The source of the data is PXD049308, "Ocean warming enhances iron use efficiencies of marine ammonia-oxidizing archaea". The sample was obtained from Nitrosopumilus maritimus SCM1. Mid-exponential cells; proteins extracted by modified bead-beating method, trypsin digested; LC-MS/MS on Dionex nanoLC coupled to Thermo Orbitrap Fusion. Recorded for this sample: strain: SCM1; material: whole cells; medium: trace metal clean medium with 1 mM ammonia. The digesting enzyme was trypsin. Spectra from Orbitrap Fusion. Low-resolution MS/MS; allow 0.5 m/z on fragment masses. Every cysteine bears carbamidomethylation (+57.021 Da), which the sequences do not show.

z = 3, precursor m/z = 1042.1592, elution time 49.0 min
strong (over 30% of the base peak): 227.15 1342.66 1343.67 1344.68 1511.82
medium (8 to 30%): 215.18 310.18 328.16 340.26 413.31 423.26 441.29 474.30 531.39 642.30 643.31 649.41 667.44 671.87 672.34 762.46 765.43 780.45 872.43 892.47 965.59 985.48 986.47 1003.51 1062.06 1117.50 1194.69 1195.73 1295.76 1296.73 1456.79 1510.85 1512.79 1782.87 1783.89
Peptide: DNPDAEFTIPEIPETIPQYSYDDLVDK - 60%
Measured neutral mass: 3123.456 Da
Fragment ions: 474.30 y4, 1117.50 y9, 642.30 b6, 1003.51 b9, 310.18 b3-NH3, 872.43 b8-H2O, 985.48 b9-H2O, 671.87 y11^2 or b12^2, 1342.66 y11 or b12, 1782.87 y15 or b16